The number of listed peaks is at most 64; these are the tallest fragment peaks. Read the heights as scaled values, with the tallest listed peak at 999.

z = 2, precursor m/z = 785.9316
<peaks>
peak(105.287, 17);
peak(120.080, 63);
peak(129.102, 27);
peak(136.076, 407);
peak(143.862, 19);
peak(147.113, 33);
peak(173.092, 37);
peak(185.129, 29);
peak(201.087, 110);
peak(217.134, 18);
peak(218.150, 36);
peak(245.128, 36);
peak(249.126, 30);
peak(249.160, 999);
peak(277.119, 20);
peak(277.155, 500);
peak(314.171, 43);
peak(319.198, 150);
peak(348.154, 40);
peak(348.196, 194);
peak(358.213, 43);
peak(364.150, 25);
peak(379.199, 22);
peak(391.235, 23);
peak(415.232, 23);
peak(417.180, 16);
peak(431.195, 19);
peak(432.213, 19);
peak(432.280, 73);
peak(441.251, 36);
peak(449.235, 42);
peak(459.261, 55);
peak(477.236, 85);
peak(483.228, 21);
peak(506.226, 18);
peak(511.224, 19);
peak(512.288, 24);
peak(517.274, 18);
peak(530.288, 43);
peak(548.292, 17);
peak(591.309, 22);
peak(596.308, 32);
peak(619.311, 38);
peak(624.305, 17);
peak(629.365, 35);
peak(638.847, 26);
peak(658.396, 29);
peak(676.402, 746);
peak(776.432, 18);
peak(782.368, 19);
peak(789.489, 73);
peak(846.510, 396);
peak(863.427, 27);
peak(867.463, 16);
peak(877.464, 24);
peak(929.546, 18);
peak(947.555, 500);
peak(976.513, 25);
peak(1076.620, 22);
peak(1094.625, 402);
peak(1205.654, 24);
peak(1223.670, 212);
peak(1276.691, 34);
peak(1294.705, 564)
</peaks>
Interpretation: YIAEFTGLPFITAK, probability 0.99
Modifications: none
Precursor mass error: +2.8 ppm
Intensity explained: 91%
Backbone bonds with an ion: 11 of 13
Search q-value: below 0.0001
Protein: Fumarate hydratase class II (fumC, F0RAG1)
Protein positions: 250-263
Measured neutral mass: 1569.849 Da
Interpreted peaks:
120.08 Imm-F
129.10 y1-H2O
136.08 Imm-Y
147.11 y1
173.09 internal TA
185.13 internal IA
201.09 internal AE
217.13 internal PF-CO
218.15 y2
245.13 internal PF
249.16 a2
277.12 internal EF
277.16 b2
314.17 internal IAE
319.20 y3
348.15 internal AEF
348.20 b3
358.21 internal LPF
415.23 internal GLPF
432.28 y4
459.26 internal PFIT
477.24 b4
596.31 a5
624.31 b5
638.85 y12-H2O++
658.40 y6-H2O
676.40 y6
782.37 b7
789.49 y7
846.51 y8
929.55 y9-H2O
947.56 y9
1076.62 y10-H2O
1094.63 y10
1205.65 y11-H2O
1223.67 y11
1276.69 y12-H2O
1294.71 y12

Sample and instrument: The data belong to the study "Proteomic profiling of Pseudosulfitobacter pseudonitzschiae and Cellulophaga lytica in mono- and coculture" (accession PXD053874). The study's record names Cellulophaga lytica and Pseudosulfitobacter pseudonitzschiae. Digestion enzyme: trypsin. Instrument used: Orbitrap Exploris 480. Fragmentation used: HCD.